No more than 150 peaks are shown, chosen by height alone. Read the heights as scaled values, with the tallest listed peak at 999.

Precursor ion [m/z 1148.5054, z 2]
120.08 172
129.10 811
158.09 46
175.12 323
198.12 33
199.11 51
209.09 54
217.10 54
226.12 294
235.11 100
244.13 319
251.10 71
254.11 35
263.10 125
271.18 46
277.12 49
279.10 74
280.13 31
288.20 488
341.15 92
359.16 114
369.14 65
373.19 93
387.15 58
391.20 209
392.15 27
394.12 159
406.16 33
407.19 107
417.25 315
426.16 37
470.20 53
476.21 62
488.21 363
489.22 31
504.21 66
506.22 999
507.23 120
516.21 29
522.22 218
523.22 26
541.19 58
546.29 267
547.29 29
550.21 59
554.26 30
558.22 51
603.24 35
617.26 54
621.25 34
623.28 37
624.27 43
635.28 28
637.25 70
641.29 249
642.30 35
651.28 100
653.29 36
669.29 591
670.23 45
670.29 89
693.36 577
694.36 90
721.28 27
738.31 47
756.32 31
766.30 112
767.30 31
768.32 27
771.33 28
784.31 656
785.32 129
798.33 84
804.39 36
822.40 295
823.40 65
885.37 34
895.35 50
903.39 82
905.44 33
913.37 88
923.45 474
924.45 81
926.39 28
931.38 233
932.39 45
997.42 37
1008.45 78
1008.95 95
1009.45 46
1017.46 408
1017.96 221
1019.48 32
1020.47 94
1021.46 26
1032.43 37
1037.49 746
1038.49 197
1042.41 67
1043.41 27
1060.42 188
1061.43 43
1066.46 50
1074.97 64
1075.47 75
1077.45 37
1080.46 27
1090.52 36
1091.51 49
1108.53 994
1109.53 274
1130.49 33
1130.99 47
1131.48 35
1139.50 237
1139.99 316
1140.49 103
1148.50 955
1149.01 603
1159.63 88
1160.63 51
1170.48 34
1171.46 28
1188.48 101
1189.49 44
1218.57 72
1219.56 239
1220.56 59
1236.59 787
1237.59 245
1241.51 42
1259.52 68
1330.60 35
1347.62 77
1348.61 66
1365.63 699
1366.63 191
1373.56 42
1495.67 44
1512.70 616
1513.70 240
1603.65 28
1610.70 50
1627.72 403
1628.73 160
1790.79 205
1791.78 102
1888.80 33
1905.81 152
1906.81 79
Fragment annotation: 175.12 y1, 288.20 y2, 417.25 y3, 546.29 y4, 693.36 y5, 822.40 y6, 923.45 y7, 1037.49 y8, 1108.53 y9, 1236.59 y10, 1365.63 y11, 1512.70 y12, 1627.72 y13, 1790.79 y14, 1905.81 y15, 1017.46 y16^2+, 1074.97 y17^2+, 263.10 b2, 391.20 b3, 506.22 b4, 669.29 b5, 784.31 b6, 931.38 b7, 1060.42 b8, 1188.48 b9, 1259.52 b10, 1373.56 b11, 1603.65 b13, 158.09 y1-NH3, 271.18 y2-NH3, 804.39 y6-H2O, 905.44 y7-H2O, 1019.48 y8-H2O, 1020.47 y8-NH3, 1090.52 y9-H2O, 1091.51 y9-NH3, 1218.57 y10-H2O, 1219.56 y10-NH3, 1347.62 y11-H2O, 1495.67 y12-NH3, 1610.70 y13-NH3, 1888.80 y15-NH3, 1008.45 y16-H2O^2+, 1066.46 y17-NH3^2+, 373.19 b3-H2O, 488.21 b4-H2O, 651.28 b5-H2O, 766.30 b6-H2O, 913.37 b7-H2O, 1042.41 b8-H2O, 1170.48 b9-H2O, 1171.46 b9-NH3, 1241.51 b10-H2O, 621.25 b10-H2O^2+, 235.11 a2, 641.29 a5, 756.32 a6, 903.39 a7, 1032.43 a8, 1139.50 precursor-H2O^2+, 1148.50 precursor^2+, 244.13 internal-DK, 251.10 internal-DY-CO, 277.12 internal-FE, 279.10 internal-DY, 359.16 internal-DKD, 392.15 internal-DFE, 394.12 internal-DYD, 406.16 internal-EFE, 407.19 internal-KDY, 426.16 internal-YDF, 476.21 internal-FEQA, 522.22 internal-DKDY, 541.19 internal-DYDF, 120.08 imm F, 489.22 b4-H2O iso1, 507.23 b4 iso1, 523.22 internal-DKDY iso1, 547.29 y4 iso1, 642.30 a5 iso1, 670.29 b5 iso1, 694.36 y5 iso1, 767.30 b6-H2O iso1, 785.32 b6 iso1, 823.40 y6 iso1, 924.45 y7 iso1, 932.39 b7 iso1, 1008.95 y16-H2O^2+ iso1, 1009.45 y16-H2O^2+ iso2, 1017.96 y16^2+ iso1, 1021.46 y8-NH3 iso1, 1038.49 y8 iso1, 1043.41 b8-H2O iso1, 1061.43 b8 iso1, 1075.47 y17^2+ iso1, 1109.53 y9 iso1, 1139.99 precursor-H2O^2+ iso1, 1140.49 precursor-H2O^2+ iso2, 1149.01 precursor^2+ iso1, 1189.49 b9 iso1, 1220.56 y10-NH3 iso1, 1237.59 y10 iso1, 1348.61 y11-H2O iso1, 1366.63 y11 iso1, 1513.70 y12 iso1, 1628.73 y13 iso1, 1791.78 y14 iso1, 1906.81 y15 iso1
Candidate peptides: {"FDKDYDFEQANTEFEELR": "almost certain"}
Modified residues: none
Precursor mass error: -0.2 ppm
Explained intensity: 87%
Bonds covered: 17 of 17
Order not fixed by the main ion series: none

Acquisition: Protein digestion was performed with trypsin. Instrument of acquisition: Orbitrap Fusion.